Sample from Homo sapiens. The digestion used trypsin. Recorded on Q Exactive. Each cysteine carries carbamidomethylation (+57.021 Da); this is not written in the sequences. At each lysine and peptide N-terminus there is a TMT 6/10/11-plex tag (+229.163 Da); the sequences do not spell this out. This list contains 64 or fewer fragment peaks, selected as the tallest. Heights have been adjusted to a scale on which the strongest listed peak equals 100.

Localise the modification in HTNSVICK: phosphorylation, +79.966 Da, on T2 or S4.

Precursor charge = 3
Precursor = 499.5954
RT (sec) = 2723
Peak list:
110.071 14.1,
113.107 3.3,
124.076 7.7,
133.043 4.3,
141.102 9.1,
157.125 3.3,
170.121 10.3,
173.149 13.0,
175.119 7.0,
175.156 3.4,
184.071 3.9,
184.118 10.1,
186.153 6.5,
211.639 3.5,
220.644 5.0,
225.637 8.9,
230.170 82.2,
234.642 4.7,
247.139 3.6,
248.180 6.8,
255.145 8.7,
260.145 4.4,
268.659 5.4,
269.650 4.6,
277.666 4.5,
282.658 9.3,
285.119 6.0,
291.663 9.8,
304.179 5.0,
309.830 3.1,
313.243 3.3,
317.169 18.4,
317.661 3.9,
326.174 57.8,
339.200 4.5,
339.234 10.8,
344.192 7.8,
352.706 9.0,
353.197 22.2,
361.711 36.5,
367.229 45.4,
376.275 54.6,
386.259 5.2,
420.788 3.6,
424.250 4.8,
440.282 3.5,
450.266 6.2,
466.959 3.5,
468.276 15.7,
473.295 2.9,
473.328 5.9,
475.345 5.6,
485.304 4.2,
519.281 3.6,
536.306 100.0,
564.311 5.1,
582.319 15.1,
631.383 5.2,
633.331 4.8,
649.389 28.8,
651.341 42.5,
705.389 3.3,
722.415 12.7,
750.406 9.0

Answer: S4 (HTNS(ph)VICK). Take b3++ at 291.663, b2 at 468.276 and b3 at 582.319: this evidence fits S4 and not T2.

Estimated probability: 99%
Labelled peaks:
110.071 immonium H
133.043 immonium C(cam)
184.118 b1++
225.637 b2-H2O++
230.170 cleaved tag
234.642 b2++
260.145 y2-NH3++
268.659 y2++
282.658 b3-H2O++
291.663 b3++
326.174 b4-H3PO4++
339.234 a1
367.229 b1
376.275 y1
440.282 a2
450.266 b2-H2O
468.276 b2
519.281 y2-NH3
536.306 y2
564.311 b3-H2O
582.319 b3
631.383 y3-H2O
649.389 y3
651.341 b4-H3PO4
750.406 b5-H3PO4